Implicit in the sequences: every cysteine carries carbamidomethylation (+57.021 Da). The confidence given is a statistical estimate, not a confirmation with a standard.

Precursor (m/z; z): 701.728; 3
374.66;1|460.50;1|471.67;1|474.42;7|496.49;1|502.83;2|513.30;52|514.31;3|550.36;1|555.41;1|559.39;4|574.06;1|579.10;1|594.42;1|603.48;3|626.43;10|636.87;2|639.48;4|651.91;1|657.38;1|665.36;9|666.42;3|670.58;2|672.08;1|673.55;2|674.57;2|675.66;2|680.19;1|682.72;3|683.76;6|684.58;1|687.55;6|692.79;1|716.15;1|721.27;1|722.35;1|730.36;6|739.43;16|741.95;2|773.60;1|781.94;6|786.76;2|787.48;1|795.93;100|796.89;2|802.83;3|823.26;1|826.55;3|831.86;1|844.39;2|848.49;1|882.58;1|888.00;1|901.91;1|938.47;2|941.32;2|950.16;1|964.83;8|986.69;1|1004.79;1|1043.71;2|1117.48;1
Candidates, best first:
  RPTYFPIELCSLIPLQR - very strong, 99%
PTMs: only the fixed ones | Theoretical neutral mass: 2102.1347 Da | Matched intensity: 68% | Backbone bonds with an ion: 6 of 16 | Organism: Oryza sativa
Assignments:
513.30: y4+
626.43: y5+
826.55: y7+
665.36: b5+
502.83: b8++
559.39: b9++
639.48: b10++
795.93: b13++
730.36: b12-H2O++
739.43: y6+ or b12++
514.31: y4+ isotope
666.42: b5+ isotope

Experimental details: The specimen is from Oryza sativa. Recorded for this sample: material: undifferentiated cultured cells; extract: tryptic digest; fraction: IEF fraction 5. The sample was digested using trypsin. The instrument used was LTQ Orbitrap. Fragment tolerance: 0.5 m/z.